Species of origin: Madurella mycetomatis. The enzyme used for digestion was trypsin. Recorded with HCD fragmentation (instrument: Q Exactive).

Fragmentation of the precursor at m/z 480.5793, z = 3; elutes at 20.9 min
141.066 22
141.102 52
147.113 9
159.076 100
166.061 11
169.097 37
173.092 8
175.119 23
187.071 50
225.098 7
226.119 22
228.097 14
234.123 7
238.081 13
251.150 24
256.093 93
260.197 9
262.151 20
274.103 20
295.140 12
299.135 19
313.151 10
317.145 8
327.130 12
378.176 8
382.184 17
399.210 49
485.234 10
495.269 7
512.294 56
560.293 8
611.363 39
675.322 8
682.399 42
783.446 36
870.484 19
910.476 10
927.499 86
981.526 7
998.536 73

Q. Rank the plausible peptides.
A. DASAPAGSTAVIHSR (0.99)

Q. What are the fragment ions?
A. 141.10 -> internal AP-CO, 159.08 -> a2, 169.10 -> internal AP, 173.09 -> internal TA, 175.12 -> y1, 187.07 -> b2, 225.10 -> internal HS, 226.12 -> internal PAG, 251.15 -> internal IH, 256.09 -> b3-H2O, 262.15 -> y2, 274.10 -> b3, 313.15 -> internal PAGS, 317.15 -> internal AGST, 327.13 -> b4-H2O, 382.18 -> y3-NH3, 399.21 -> y3, 485.23 -> internal PAGSTA, 495.27 -> y4-NH3, 512.29 -> y4, 611.36 -> y5, 682.40 -> y6, 783.45 -> y7, 870.48 -> y8, 910.48 -> y9-NH3, 927.50 -> y9, 998.54 -> y10

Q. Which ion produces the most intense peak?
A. That's a2 at m/z 159.076, in other words the first 2 residues (DA), charge 1+, minus CO.